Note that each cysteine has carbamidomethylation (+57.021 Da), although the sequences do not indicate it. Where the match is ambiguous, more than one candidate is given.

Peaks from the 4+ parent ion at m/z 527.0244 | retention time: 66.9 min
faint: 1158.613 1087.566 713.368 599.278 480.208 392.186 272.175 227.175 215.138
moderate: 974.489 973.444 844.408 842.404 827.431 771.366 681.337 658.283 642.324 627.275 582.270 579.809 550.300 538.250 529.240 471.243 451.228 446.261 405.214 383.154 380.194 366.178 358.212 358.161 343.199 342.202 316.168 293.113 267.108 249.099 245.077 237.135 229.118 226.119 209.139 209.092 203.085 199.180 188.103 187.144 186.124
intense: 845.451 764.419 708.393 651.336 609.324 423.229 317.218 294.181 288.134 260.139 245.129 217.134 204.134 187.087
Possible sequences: {"NTDKPFLMAIEHVYEIGK": "almost certain, 99%"}
Modifications: none; Chemical formula: C96H149N23O28S; Intensity explained: 32%; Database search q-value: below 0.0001; From protein: Elongation factor Tu (LMXM_18_0740, E9ARL1); Protein positions: 216-233; Species: Leishmania mexicana
Annotation: y2-H2O 186.12 | a2 188.10 | y2 204.13 | internal-LMA 316.17 | y3 317.22 | internal-PFL 358.21 | internal-EHV 366.18 | internal-IEH 380.19 | y7++ 423.23 | y4 446.26 | internal-AIEH 451.23 | internal-EHVY 529.24 | y10++ 579.81 | y5 609.32 | y6 708.39 | y7 845.45 | y8 974.49 | y10 1158.61

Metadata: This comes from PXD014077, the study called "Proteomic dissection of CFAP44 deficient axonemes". Derived from Leishmania mexicana MHOM/GT/2001/U1103. Recorded for this sample: strain: MHOM/GT/2001/U1103 Cas9 T7; material: flagellar skeletons (axonemes) of promastigotes; genotype: parental (Cas9 T7); extract: detergent- and salt-insoluble flagellar skeleton fraction. Cleavage enzyme: trypsin. Peptides were fragmented with HCD and the spectra were recorded on Q Exactive.